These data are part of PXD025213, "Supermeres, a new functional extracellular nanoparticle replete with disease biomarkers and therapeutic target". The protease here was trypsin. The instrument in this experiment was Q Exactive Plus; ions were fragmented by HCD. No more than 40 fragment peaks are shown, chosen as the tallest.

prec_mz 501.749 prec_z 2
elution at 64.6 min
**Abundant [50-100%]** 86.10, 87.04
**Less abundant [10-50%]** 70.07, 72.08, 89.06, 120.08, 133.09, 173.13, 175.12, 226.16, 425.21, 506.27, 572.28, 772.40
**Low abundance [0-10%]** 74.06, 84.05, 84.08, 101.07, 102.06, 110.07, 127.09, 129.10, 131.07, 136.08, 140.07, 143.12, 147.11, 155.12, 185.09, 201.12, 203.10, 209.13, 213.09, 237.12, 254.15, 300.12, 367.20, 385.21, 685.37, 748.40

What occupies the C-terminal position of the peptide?
Residue: arginine (R).

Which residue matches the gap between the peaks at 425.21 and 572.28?
The residue mass of phenylalanine (F) is 147.07, which matches the gap of 147.07.

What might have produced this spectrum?
ETSIFSYR
P(correct): 99%

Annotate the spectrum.
74.06  immonium T
84.05  immonium E-H2O
86.10  immonium L/I
102.06  a1
120.08  immonium F
136.08  immonium Y
175.12  y1
203.10  a2
213.09  b2-H2O
300.12  b3-H2O
425.21  y3
572.28  y4
685.37  y5
772.40  y6

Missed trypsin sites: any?
Count: 0.

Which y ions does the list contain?
y1, y3, y4, y5 and y6.

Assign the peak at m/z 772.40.
Ion y6 is the peak at m/z 772.40: the last 6 residues (SIFSYR), charge 1+.

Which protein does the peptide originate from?
Hepatocyte growth factor receptor (MET, P08581), residues 732 to 739.